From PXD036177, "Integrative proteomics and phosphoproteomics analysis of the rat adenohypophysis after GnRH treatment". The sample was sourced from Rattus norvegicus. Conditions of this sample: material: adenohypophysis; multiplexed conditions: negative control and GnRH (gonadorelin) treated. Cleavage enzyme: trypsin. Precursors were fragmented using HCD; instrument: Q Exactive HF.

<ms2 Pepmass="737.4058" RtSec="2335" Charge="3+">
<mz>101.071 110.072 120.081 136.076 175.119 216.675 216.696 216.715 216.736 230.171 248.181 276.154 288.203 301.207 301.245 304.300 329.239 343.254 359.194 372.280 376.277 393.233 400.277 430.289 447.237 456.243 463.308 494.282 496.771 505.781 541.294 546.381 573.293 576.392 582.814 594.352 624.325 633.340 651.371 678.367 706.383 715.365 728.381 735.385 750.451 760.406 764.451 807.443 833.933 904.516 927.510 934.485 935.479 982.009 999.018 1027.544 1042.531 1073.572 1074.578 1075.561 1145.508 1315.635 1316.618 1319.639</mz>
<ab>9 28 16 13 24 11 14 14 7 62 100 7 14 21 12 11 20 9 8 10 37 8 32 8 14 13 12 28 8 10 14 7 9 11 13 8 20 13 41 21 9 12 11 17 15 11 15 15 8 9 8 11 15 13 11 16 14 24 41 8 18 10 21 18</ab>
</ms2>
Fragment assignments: 110.072 is imm. H, 136.076 is imm. Y, 230.171 is intact tag, 343.254 is b1, 376.277 is y1, 447.237 is b6-H2O++, 456.243 is b6++, 463.308 is y2, 496.771 is b7-H2O++, 505.781 is b7++, 541.294 is b8++, 582.814 is b9-H2O++, 594.352 is y3, 633.340 is b10-H2O++, 651.371 is y4, 678.367 is b4-NH3, 715.365 is b11-NH3++, 764.451 is y5, 927.510 is y6, 934.485 is y15++
Suggested sequence: [+229.1629]-LTHNDTVATTYLGMSK[+229.1629]
Certainty: 99%
Modifications: a TMT 6/10/11-plex tag on the N-terminus and a TMT 6/10/11-plex tag on K16; Elemental formula: C91[13C]8H162N22[15N]2O30S; Backbone bonds with an ion: 10 of 15; Source protein: Dysferlin (Dysf, A0A0G2K7B6); Location: 503-518; Protein's organism: Rattus norvegicus; Order not fixed by the main ion series: T2-T6